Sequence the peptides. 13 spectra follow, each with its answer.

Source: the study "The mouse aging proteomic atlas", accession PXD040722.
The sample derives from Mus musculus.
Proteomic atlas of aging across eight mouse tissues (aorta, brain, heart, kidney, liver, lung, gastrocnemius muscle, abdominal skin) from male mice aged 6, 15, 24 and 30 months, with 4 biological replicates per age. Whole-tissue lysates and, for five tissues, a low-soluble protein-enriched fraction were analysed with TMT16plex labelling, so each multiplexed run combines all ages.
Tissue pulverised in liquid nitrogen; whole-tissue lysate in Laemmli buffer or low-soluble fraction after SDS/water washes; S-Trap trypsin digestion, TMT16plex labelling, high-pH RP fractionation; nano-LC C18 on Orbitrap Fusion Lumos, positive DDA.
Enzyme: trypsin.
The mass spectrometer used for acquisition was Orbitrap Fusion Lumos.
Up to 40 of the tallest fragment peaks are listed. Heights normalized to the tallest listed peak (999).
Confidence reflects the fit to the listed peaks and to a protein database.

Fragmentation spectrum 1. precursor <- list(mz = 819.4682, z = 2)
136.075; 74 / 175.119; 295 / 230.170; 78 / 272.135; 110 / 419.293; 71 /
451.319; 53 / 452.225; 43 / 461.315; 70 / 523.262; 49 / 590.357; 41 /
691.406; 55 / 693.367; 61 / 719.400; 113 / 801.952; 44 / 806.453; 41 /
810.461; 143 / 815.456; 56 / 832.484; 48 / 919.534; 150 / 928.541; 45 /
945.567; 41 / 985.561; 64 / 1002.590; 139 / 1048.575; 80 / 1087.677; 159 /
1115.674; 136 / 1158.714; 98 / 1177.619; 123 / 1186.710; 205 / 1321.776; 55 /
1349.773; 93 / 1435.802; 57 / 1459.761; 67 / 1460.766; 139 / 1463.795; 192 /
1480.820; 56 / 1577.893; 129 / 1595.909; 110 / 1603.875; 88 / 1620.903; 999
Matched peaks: 175.12 = y1, 1186.71 = b8, 1087.68 = a7, 919.53 = y8, 810.46 = parent-H2O++, 1002.59 = b6, 1115.67 = b7, 1177.62 = y10, 719.40 = b3, 272.14 = y2-NH3, 1158.71 = a8, 1349.77 = b9, 1048.58 = y9, 136.08 = immonium Y, 461.32 = b1, 985.56 = b6-NH3, 693.37 = y6, 815.46 = b4-NH3, 691.41 = a3, 1321.78 = a9, 523.26 = y4, 832.48 = b4, 928.54 = b5-NH3, 452.23 = y3, 590.36 = b2, 945.57 = b5, 806.45 = y7
Peptide candidates:
  (+304.21)-REELIGIAYNR (near certain)
Elemental formula: C66[13C]7H121N19[15N]2O21

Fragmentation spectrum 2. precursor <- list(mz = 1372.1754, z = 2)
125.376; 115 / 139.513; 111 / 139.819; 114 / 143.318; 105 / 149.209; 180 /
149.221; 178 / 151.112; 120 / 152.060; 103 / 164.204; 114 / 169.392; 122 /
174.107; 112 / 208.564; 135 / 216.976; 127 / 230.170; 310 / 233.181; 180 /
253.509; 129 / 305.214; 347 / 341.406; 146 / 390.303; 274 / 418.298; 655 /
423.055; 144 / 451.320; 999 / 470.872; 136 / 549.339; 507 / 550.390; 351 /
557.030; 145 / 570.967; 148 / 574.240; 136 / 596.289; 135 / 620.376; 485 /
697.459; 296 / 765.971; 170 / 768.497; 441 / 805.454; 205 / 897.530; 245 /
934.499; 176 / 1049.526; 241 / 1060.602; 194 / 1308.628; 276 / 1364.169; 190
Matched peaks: 451.32 = y1, 418.30 = b1, 549.34 = b2, 620.38 = b3, 768.50 = y4, 550.39 = y2, 305.21 = whole tag, 697.46 = y3, 390.30 = a1, 897.53 = y5, 1049.53 = b7, 805.45 = b5, 1060.60 = y6, 934.50 = b6
Peptide candidates:
  [+304.2071]-LMAGQEDSNGC[+45.9877]INYEAFVK[+304.2071] (very likely)

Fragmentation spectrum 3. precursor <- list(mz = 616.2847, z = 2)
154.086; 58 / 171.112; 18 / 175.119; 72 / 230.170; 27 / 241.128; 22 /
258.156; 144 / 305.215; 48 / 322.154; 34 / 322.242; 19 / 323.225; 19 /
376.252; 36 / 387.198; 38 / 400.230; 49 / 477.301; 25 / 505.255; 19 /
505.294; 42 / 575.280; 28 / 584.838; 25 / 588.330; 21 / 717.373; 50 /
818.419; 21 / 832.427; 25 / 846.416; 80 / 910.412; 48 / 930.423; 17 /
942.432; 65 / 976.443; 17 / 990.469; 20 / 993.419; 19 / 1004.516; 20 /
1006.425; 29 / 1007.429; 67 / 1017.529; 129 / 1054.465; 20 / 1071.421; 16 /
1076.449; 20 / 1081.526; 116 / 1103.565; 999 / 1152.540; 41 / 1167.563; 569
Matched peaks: 258.16 = y2-CH4SO, 846.42 = b5-CH4SO, 175.12 = y1, 717.37 = b4-CH4SO, 305.22 = whole tag, 910.41 = b5, 505.29 = b2, 387.20 = y3-CH4SO, 376.25 = b1, 322.15 = y2, 477.30 = a2, 588.33 = b3-CH4SO
Peptide candidates:
  (+304.21)-AEM(+15.99)EEM(+15.99)R (very likely)
Elemental formula: C42[13C]7H83N11[15N]2O19S2

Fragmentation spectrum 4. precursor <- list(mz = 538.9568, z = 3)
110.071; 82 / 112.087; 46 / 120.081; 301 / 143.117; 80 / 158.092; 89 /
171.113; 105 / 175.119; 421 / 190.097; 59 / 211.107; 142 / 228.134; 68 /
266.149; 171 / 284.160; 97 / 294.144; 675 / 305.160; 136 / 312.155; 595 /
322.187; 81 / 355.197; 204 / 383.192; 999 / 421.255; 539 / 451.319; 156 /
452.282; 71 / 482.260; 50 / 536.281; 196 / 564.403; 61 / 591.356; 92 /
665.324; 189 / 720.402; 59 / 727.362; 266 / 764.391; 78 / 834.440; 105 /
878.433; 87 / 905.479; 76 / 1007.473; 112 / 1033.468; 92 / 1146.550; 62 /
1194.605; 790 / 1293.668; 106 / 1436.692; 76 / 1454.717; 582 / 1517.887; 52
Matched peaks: 1194.61 = b7, 421.26 = y3, 175.12 = y1, 120.08 = immonium F, 536.28 = y4, 665.32 = y5, 305.16 = y2-NH3, 1007.47 = y8, 1293.67 = b8, 834.44 = b4-NH3, 591.36 = b2-NH3, 158.09 = y1-NH3, 878.43 = y7, 322.19 = y2, 764.39 = y6, 452.28 = b1, 1146.55 = y9-NH3, 720.40 = b3-NH3, 112.09 = immonium R-NH3
Peptide candidates:
  (+304.21)-FRENVEDVFR (near certain)
Elemental formula: C66[13C]7H112N18[15N]2O21

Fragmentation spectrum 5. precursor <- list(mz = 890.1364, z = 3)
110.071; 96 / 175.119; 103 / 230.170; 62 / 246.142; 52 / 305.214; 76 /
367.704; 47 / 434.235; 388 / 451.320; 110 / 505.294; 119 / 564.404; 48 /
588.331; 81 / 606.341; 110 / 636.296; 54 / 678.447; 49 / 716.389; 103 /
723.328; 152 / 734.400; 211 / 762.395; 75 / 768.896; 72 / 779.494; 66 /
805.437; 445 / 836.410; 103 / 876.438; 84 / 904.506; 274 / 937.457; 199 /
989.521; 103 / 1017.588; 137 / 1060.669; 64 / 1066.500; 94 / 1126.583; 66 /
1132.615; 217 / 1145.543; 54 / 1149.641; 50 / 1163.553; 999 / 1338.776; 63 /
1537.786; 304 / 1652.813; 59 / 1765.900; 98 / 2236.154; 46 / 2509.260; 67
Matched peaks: 734.40 = a4, 451.32 = y1, 989.52 = b6, 110.07 = immonium H, 876.44 = b5, 305.21 = whole tag, 762.40 = b4, 1126.58 = b7, 779.49 = y4, 1060.67 = y7, 678.45 = y3, 564.40 = y2
Peptide candidates:
  (+304.21)-ENVDNLHTSM(+15.99)M(+15.99)PLATNLK(+304.21) (very likely)
Elemental formula: C101[13C]14H192N26[15N]4O37S2

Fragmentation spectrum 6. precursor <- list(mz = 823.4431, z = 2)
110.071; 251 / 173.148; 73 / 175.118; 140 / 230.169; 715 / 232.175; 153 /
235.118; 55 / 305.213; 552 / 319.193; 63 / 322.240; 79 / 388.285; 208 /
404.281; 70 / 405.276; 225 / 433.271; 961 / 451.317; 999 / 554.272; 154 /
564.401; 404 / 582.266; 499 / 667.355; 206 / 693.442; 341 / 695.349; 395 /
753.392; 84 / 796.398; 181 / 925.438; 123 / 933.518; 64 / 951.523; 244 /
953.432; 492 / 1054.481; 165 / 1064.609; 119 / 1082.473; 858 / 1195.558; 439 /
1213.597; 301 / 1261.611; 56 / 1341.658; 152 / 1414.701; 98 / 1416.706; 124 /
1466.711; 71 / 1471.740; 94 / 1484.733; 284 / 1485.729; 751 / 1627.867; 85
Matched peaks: 451.32 = y1, 433.27 = b1, 1082.47 = b6, 305.21 = whole tag, 582.27 = b2, 953.43 = b5, 1195.56 = b7, 564.40 = y2, 695.35 = b3, 693.44 = y3, 1213.60 = y7, 951.52 = y5, 405.28 = a1, 667.36 = a3, 1054.48 = a6, 554.27 = a2, 925.44 = a5, 1064.61 = y6, 933.52 = y5-H2O
Peptide candidates:
  [+304.2071]-QC[+45.9877]LEEELK[+304.2071] (very likely)

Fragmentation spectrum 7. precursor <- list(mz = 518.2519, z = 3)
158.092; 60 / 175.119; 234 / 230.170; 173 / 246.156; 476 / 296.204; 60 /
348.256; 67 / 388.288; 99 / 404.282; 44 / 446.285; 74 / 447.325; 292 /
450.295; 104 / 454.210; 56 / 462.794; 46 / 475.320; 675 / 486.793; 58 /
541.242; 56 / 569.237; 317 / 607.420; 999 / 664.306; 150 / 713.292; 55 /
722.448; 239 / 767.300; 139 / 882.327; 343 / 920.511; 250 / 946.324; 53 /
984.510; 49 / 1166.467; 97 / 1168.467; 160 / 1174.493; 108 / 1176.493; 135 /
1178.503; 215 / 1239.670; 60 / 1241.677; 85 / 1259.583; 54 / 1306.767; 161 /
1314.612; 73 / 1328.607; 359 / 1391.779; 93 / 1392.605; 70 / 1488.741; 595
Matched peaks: 607.42 = y2, 882.33 = b5-CH4SO, 569.24 = b2, 920.51 = y5-CH4SO, 722.45 = y3, 175.12 = y1, 767.30 = b4-CH4SO, 158.09 = y1-NH3, 454.21 = b1, 541.24 = a2, 946.32 = b5, 984.51 = y5
Peptide candidates:
  [+304.2071]-C[+45.9877]DM[+15.9949]DDK[+304.2071]R (very likely)

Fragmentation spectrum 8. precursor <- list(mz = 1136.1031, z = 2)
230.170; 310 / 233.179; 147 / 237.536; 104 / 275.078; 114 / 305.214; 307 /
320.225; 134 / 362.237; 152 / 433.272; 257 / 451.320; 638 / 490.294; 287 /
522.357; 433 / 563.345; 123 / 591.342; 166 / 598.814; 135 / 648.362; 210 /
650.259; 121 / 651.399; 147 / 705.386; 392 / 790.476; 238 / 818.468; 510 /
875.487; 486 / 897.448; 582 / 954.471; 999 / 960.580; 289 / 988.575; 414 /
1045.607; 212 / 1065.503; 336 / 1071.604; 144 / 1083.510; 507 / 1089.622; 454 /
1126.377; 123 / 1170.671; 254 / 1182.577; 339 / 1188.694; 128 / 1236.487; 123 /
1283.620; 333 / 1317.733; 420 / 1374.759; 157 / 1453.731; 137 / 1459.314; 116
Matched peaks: 954.47 = y6, 451.32 = y1, 897.45 = y5, 818.47 = b7, 1083.51 = y7, 875.49 = b8, 1089.62 = b10, 522.36 = y2, 1317.73 = b12, 988.58 = b9, 705.39 = b6, 1182.58 = y8, 1065.50 = y7-H2O, 1283.62 = y9, 305.21 = whole tag, 960.58 = a9, 490.29 = b3, 433.27 = b2, 1170.67 = b11-H2O, 790.48 = a7, 648.36 = b5, 591.34 = b4, 1374.76 = b13, 362.24 = b1, 651.40 = y3, 1071.60 = b10-H2O, 1453.73 = y11, 1188.69 = b11, 563.35 = a4
Peptide candidates:
  [+304.2071]-GAGTGGLGLTVEGPC[+45.9877]EAK[+304.2071] (very likely)

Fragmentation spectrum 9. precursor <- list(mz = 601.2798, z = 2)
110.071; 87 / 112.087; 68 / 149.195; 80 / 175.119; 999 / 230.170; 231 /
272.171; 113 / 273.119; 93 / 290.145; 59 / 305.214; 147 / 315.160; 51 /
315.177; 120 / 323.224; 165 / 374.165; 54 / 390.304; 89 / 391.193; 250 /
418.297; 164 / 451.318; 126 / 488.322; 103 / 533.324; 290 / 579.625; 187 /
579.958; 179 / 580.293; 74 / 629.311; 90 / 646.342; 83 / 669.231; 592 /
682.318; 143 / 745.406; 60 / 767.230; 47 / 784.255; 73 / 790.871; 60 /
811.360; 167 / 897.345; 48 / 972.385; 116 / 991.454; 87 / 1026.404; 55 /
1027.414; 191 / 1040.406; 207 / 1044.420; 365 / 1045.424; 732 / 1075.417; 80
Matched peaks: 175.12 = y1, 669.23 = y5, 533.32 = b2, 391.19 = y3, 811.36 = b4, 418.30 = b1, 305.21 = whole tag, 682.32 = b3, 273.12 = y2-NH3, 390.30 = a1, 784.26 = y6, 112.09 = immonium R-NH3, 290.15 = y2, 374.17 = y3-NH3, 767.23 = y6-NH3
Peptide candidates:
  [+304.2071]-LDC[+45.9877]ETDR (very likely)

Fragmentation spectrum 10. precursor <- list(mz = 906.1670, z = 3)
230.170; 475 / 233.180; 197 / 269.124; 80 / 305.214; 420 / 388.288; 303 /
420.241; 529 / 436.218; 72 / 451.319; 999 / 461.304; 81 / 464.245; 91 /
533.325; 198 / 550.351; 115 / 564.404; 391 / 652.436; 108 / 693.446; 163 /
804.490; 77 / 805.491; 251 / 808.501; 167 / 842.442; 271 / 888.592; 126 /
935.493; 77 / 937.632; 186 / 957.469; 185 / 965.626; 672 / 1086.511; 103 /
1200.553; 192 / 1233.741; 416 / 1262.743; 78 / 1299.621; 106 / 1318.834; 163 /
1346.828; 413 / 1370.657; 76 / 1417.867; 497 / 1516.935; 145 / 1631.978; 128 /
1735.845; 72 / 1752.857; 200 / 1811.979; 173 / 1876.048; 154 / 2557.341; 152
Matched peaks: 451.32 = y1, 965.63 = b3, 420.24 = b1, 1417.87 = b8, 305.21 = whole tag, 1233.74 = b6, 1346.83 = b7, 564.40 = y2, 842.44 = y4, 533.33 = b2, 1200.55 = y7, 937.63 = a3, 957.47 = y5, 693.45 = y3, 1318.83 = a7, 1516.94 = b9, 1299.62 = y8, 1086.51 = y6, 269.12 = internal-PGN, 1370.66 = y9
Peptide candidates:
  [+304.2071]-DLK[+304.2071]PGNLAVNEDC[+45.9877]ELK[+304.2071] (very likely)

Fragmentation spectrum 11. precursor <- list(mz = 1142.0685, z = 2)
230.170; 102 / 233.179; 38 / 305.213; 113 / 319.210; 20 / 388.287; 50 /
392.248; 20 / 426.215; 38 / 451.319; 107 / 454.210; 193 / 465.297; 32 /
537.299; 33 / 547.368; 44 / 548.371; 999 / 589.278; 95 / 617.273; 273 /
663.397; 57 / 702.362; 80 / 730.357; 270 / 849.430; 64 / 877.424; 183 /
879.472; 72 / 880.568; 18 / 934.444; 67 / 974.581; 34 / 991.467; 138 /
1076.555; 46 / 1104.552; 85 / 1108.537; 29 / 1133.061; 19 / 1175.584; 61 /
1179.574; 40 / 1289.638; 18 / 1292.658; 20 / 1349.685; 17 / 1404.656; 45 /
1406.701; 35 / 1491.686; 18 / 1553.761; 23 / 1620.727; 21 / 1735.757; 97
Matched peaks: 548.37 = y2, 617.27 = b2, 730.36 = b3, 454.21 = b1, 877.42 = b4, 991.47 = b6, 305.21 = whole tag, 451.32 = y1, 1735.76 = b13, 589.28 = a2, 1104.55 = b7, 702.36 = a3, 879.47 = y5, 934.44 = b5, 849.43 = a4, 1175.58 = b8, 663.40 = y3, 1076.56 = a7, 1404.66 = b10, 1179.57 = y8, 426.22 = a1, 1406.70 = y11, 1108.54 = y7, 1553.76 = y12, 1620.73 = b12, 1292.66 = y9, 1133.06 = parent-H2O++, 1491.69 = b11, 1289.64 = b9, 1349.69 = y10
Peptide candidates:
  [+304.2071]-C[+45.9877]YLFGGLANDSEDPK[+304.2071] (very likely)

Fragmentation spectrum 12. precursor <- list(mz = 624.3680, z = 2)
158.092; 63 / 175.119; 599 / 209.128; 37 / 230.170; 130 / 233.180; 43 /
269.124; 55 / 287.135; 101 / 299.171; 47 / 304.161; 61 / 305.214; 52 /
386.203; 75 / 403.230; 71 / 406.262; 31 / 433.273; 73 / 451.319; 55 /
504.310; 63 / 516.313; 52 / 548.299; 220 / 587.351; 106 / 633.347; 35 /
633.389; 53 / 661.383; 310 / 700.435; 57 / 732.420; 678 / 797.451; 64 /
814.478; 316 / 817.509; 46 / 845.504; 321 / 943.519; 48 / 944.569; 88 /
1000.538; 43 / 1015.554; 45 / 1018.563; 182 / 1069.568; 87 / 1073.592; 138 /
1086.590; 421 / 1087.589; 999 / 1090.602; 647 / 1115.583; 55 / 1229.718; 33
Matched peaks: 732.42 = b4, 175.12 = y1, 845.50 = b5, 814.48 = y7, 661.38 = b3, 548.30 = b2, 587.35 = y5, 287.14 = y2-NH3, 944.57 = b6, 386.20 = y3-NH3, 403.23 = y3, 797.45 = y7-NH3, 158.09 = y1-NH3, 304.16 = y2, 700.44 = y6, 633.39 = a3, 305.21 = whole tag, 516.31 = y4, 299.17 = internal-NIA, 817.51 = a5, 406.26 = a1
Peptide candidates:
  (+304.21)-ENIAIVER (near certain)
Elemental formula: C48[13C]7H95N13[15N]2O17

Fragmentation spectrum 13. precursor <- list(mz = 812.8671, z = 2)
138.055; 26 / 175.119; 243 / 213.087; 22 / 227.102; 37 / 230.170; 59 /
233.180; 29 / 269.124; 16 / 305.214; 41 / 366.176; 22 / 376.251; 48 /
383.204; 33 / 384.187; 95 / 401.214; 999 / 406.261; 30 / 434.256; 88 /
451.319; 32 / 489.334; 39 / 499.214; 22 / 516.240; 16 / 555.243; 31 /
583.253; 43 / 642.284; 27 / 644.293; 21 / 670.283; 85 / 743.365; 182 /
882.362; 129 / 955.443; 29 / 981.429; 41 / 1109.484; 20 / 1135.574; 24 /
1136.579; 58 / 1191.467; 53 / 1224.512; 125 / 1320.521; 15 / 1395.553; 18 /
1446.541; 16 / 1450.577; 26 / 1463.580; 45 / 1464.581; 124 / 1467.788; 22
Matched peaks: 401.21 = y3, 175.12 = y1, 743.37 = y6, 882.36 = b5, 1224.51 = b8, 384.19 = y3-NH3, 434.26 = b1, 670.28 = b3, 1191.47 = y10, 583.25 = b2, 981.43 = b6, 305.21 = whole tag, 227.10 = internal-PE, 383.20 = y3-H2O, 406.26 = a1, 955.44 = y8, 642.28 = a3, 499.21 = y4-NH3, 213.09 = internal-PD, 644.29 = y5, 1109.48 = b7, 516.24 = y4
Peptide candidates:
  [+304.2071]-EC[+45.9877]SPDVQDPER (very likely)